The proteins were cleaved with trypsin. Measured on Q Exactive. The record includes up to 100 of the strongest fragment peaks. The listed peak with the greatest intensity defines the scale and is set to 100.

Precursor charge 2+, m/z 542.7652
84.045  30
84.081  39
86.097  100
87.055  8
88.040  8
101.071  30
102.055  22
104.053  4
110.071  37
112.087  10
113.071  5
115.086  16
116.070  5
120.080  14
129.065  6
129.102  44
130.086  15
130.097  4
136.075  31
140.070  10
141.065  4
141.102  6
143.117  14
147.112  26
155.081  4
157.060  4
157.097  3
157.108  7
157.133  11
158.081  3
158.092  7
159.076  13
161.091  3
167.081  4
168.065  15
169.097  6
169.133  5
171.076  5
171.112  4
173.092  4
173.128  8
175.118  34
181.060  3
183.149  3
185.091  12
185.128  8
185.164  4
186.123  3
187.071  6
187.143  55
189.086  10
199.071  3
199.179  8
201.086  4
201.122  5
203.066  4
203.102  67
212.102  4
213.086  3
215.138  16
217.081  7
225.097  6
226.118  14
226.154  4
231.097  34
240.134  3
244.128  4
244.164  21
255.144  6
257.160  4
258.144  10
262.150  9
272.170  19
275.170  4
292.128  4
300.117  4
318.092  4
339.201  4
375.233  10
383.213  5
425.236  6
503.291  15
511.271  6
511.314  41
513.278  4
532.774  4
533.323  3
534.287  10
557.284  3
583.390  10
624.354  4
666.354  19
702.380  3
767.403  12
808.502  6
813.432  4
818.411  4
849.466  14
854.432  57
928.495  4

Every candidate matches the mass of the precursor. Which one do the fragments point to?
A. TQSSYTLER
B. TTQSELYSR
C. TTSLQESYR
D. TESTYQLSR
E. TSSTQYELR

Answer: D

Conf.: very strong
Fragment ions: 175.118: y1 +R; 262.150: y2 +S; 375.233: y3 +L; 503.291: y4 +Q; 666.354: y5 +Y; 767.403: y6 +T; 854.432: y7 +S; 231.097: b2 +TE; 157.108: y1-H2O; 158.092: y1-NH3; 213.086: b2-H2O; 300.117: b3-H2O; 203.102: a2; 84.045: immonium E-H2O; 86.097: immonium L/I; 101.071: immonium Q; 102.055: immonium E; 112.087: immonium R-NH3; 136.075: immonium Y